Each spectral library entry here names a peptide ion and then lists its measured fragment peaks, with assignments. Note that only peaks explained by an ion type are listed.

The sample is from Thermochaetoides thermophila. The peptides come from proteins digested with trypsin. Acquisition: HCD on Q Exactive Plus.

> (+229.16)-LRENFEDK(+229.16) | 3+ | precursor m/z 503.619
102.055 [7] (Imm-E)
120.081 [41] (Imm-F)
230.170 [100] (cleaved tag)
250.181 [5] (b2++)
343.254 [7] (b1)
371.723 [7] (b4++)
376.275 [71] (y1)
482.328 [17] (b2-NH3)
491.302 [63] (y2)
497.620 [9] (parent-H2O+++)
497.945 [14] (parent-NH3+++)
509.778 [17] (b6++)
567.292 [55] (b7++)
602.334 [18] (y3-H2O)
611.371 [16] (b3-NH3)
620.343 [36] (y3)
725.414 [50] (b4-NH3)
767.413 [11] (y4)
864.429 [7] (y5-NH3)
872.483 [10] (b5-NH3)
881.455 [7] (y5)
1010.493 [6] (y6)
1018.553 [6] (b6)
1133.571 [7] (b7)
Confidence: 99%

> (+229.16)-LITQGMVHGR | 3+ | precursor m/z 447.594
101.071 [10] (Imm-Q)
104.053 [24] (Imm-M)
110.071 [52] (Imm-H)
175.119 [33] (y1)
185.103 [44] (y3++)
195.087 [8] (internal HG)
230.170 [51] (cleaved tag)
232.140 [34] (y2)
234.637 [15] (y4++)
237.135 [10] (internal VH)
315.259 [15] (a1)
343.254 [82] (b1)
352.172 [21] (y3-NH3)
369.199 [94] (y3)
384.186 [6] (y7-NH3++)
428.344 [10] (a2)
451.238 [7] (y4-NH3)
456.338 [100] (b2)
468.267 [69] (y4)
539.375 [40] (b3-H2O)
557.385 [49] (b3)
599.308 [24] (y5)
656.330 [90] (y6)
685.446 [17] (b4)
725.436 [11] (b5-NH3)
742.466 [77] (b5)
767.360 [22] (y7-NH3)
784.388 [14] (y7)
845.507 [12] (a6)
856.476 [11] (b6-NH3)
873.506 [23] (b6)
Confidence: 99%